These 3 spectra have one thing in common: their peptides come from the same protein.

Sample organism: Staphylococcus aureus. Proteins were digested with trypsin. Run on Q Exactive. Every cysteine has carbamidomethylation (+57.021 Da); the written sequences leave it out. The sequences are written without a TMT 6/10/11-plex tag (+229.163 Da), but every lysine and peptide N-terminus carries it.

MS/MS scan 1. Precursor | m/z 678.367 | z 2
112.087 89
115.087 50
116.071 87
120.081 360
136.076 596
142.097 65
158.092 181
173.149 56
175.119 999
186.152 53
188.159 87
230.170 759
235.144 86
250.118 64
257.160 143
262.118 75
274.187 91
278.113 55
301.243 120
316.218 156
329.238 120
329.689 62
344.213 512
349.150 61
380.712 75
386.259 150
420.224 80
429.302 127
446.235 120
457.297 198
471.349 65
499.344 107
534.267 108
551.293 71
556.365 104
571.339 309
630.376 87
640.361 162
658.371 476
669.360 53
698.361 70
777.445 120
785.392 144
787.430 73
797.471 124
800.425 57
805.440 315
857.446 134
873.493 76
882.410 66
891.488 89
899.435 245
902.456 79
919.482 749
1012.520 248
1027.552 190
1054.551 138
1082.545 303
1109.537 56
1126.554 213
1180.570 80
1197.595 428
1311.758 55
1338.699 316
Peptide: NLNSFNYVR (99%)
Identified fragments: 175.12 y1, 274.19 y2, 551.29 y4, 698.36 y5, 785.39 y6, 899.44 y7, 1012.52 y8, 344.21 b1, 457.30 b2, 571.34 b3, 658.37 b4, 805.44 b5, 919.48 b6, 1082.55 b7, 158.09 y1-NH3, 257.16 y2-NH3, 420.22 y3-NH3, 534.27 y4-NH3, 882.41 y7-NH3, 640.36 b4-H2O, 787.43 b5-H2O, 902.46 b6-NH3, 316.22 a1, 429.30 a2, 630.38 a4, 777.45 a5, 891.49 a6, 1054.55 a7, 669.36 parent-H2O 2+, 250.12 int. NY-CO, 262.12 int. FN, 278.11 int. NY, 349.15 int. NSF, 112.09 immonium R-NH3, 120.08 immonium F, 136.08 immonium Y, 230.17 tag ion

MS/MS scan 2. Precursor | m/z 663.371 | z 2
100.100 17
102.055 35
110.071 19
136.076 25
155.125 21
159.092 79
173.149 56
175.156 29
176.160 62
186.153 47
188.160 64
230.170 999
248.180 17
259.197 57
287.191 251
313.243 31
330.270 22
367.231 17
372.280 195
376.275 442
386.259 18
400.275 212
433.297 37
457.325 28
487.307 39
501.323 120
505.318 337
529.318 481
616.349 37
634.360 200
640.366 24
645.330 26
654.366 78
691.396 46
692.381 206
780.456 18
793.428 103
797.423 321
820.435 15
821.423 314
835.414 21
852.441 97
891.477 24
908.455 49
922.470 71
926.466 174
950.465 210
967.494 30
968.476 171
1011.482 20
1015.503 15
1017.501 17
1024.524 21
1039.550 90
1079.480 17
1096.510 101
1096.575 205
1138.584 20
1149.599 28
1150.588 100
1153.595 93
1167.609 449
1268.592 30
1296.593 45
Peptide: GLEYEEK (99%)
Identified fragments: 376.28 y1, 505.32 y2, 634.36 y3, 797.42 y4, 926.47 y5, 1039.55 y6, 287.19 b1, 400.28 b2, 529.32 b3, 692.38 b4, 821.42 b5, 950.47 b6, 487.31 y2-H2O, 616.35 y3-H2O, 908.46 y5-H2O, 259.20 a1, 372.28 a2, 501.32 a3, 793.43 a5, 922.47 a6, 654.37 parent-H2O 2+, 102.06 immonium E, 136.08 immonium Y, 230.17 tag ion

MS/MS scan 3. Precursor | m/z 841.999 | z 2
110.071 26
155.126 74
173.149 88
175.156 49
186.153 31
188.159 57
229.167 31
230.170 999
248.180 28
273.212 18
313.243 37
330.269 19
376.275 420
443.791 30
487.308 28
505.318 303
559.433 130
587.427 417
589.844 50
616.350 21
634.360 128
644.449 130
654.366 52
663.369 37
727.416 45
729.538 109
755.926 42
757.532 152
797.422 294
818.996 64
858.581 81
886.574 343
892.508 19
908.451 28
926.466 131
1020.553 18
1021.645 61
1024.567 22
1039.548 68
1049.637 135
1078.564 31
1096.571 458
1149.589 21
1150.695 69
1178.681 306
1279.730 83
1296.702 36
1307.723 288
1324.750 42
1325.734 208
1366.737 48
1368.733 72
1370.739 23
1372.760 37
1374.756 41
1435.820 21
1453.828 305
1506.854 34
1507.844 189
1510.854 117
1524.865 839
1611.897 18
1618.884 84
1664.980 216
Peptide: KGLEYEEK (99%)
Identified fragments: 376.28 y1, 505.32 y2, 634.36 y3, 797.42 y4, 926.47 y5, 1039.55 y6, 1096.57 y7, 587.43 b1, 644.45 b2, 757.53 b3, 886.57 b4, 443.79 b4 2+, 1049.64 b5, 1178.68 b6, 589.84 b6 2+, 1307.72 b7, 654.37 b7 2+, 487.31 y2-H2O, 616.35 y3-H2O, 908.45 y5-H2O, 1078.56 y7-H2O, 559.43 a1, 729.54 a3, 858.58 a4, 1021.65 a5, 1279.73 a7, 230.17 tag ion

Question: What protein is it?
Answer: Aspartyl/glutamyl-tRNA(Asn/Gln) amidotransferase subunit B (gatB, Q9RF06).

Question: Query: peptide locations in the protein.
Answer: NLNSFNYVR (213-221), KGLEYEEK (222-229), GLEYEEK (223-229).

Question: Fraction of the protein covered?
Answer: Sequence coverage: 17/475 residues, 4%.